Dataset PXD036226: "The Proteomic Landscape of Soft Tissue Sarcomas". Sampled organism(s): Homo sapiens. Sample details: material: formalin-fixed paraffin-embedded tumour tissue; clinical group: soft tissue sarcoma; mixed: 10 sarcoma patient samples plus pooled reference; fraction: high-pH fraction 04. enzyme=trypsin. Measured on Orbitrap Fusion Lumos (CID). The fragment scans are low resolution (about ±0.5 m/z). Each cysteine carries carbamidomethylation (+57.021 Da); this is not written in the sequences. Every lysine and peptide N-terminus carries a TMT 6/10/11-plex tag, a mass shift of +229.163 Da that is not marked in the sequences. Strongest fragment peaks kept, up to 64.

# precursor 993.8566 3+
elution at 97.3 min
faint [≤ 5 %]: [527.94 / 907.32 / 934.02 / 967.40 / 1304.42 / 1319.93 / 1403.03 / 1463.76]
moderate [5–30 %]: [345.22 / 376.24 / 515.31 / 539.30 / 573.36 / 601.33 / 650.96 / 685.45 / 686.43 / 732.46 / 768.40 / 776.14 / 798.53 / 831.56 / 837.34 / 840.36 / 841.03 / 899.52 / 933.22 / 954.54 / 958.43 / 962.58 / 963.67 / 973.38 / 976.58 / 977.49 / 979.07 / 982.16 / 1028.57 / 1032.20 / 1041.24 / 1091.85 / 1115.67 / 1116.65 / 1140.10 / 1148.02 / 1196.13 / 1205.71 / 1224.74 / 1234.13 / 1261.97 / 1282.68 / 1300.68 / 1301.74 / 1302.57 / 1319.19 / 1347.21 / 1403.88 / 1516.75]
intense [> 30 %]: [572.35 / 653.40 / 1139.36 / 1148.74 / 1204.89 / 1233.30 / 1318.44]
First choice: GHTEIDTAFVYSEGQSETILGGLGLR
Estimated probability: 98%
Modified residues: only the fixed ones; Formula: C128[13C]4H208N33[15N]O44; Calculated monoisotopic mass: 2978.5188 Da; Explained intensity: 58%; Cleavages seen: 13 of 25; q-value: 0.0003; Source protein: Aldo-keto reductase family 7 member A3 (AKR7A3, O95154); Residues: 39-64; Observed mass: 2978.548 Da
Assignments:
m/z 345.22: y3
m/z 515.31: y5
m/z 527.94: b8^2
m/z 572.35: y6
m/z 573.36: y6 13C
m/z 601.33: b9^2
m/z 650.96: y13^2 or b10^2
m/z 685.45: y7
m/z 686.43: y7 13C
m/z 732.46: b11^2
m/z 776.14: b12^2
m/z 798.53: y8
m/z 831.56: b13-H2O^2 or y16-H2O^2
m/z 899.52: y9
m/z 933.22: b15^2
m/z 954.54: y18-H2O^2
m/z 963.67: y18^2
m/z 976.58: b16^2
m/z 1028.57: y10
m/z 1041.24: b17^2 or y20-NH3^2
m/z 1091.85: b18^2
m/z 1115.67: y11
m/z 1116.65: y11 13C
m/z 1148.02: b19^2
m/z 1204.89: b20^2
m/z 1233.30: b21^2
m/z 1261.97: b22^2
m/z 1300.68: b10 or y13
m/z 1318.44: b23^2
m/z 1463.76: b11
m/z 1516.75: y15